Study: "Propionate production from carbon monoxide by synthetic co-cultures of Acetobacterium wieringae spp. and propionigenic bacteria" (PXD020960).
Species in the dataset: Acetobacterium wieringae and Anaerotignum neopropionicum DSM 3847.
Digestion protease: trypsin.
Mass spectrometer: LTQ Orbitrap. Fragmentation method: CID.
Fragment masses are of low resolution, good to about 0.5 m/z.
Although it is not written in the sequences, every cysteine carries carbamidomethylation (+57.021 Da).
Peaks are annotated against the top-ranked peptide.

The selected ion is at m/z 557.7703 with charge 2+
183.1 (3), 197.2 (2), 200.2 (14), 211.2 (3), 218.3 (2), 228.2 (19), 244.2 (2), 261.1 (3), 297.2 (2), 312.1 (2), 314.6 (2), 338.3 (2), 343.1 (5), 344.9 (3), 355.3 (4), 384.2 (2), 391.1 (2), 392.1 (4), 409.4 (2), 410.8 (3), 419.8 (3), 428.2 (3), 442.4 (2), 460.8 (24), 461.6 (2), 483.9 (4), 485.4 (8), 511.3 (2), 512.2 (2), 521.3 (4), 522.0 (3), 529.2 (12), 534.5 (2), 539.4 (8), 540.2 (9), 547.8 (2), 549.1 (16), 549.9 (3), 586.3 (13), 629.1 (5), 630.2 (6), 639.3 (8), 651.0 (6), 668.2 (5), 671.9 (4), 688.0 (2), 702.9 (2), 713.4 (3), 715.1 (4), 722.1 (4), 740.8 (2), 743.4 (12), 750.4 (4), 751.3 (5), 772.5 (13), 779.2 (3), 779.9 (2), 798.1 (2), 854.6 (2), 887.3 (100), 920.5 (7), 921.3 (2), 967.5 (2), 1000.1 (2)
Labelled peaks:
200.2: a2
211.2: b2-NH3
228.2: b2
338.3: y2
343.1: b3
485.4: y3
511.3: b4-H2O
512.2: b4-NH3
529.2: b4
549.1: precursor-H2O++
586.3: y4
630.2: b5
772.5: y5
887.3: y6
Best candidate: NIDWTFYR
Probability: 99%
Modifications: none; Formula: C53H71N13O14; Calculated mass: 1113.5243 Da; Share of listed intensity explained: 52%; Bonds covered: 5 of 7; Observed mass: 1113.526 Da; Residues whose order the peaks leave open: N1-I2, Y7-R8